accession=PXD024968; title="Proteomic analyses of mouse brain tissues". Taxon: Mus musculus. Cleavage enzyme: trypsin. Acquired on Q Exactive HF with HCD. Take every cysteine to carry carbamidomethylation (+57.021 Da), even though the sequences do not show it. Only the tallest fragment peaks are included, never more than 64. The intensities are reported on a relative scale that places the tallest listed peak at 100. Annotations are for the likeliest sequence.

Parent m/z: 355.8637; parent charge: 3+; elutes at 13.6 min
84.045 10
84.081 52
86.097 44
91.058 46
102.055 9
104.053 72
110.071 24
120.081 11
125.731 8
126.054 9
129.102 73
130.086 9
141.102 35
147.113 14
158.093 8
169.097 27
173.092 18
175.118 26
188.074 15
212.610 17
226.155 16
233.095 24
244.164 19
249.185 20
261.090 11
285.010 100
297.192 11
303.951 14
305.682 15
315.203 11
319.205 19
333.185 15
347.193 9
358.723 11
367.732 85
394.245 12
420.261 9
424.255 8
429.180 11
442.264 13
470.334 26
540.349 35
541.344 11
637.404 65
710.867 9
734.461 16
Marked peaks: 84.045: immonium E-H2O; 84.081: immonium K-NH3; 102.055: immonium E; 104.053: immonium M; 129.102: y1-H2O; 130.086: y1-NH3; 147.113: y1; 226.155: y2-H2O; 233.095: a2; 244.164: y2; 261.090: b2; 297.192: y3-H2O; 315.203: y3; 319.205: y6++; 367.732: y7++; 394.245: PPKA internal; 420.261: PPPK internal; 429.180: b4; 540.349: y5; 637.404: y6; 734.461: y7
Call: MEAPPPKAPK - very strong, 99%
Modifications: none; Monoisotopic mass: 1064.5689 Da; Error: +0.4 ppm; Matched intensity: 52%; Bond coverage: 7 of 9; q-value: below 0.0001; Taxon: Mus musculus; Precursor neutral mass: 1064.569 Da; Stretches of unproven order: M1-E2, P6-K7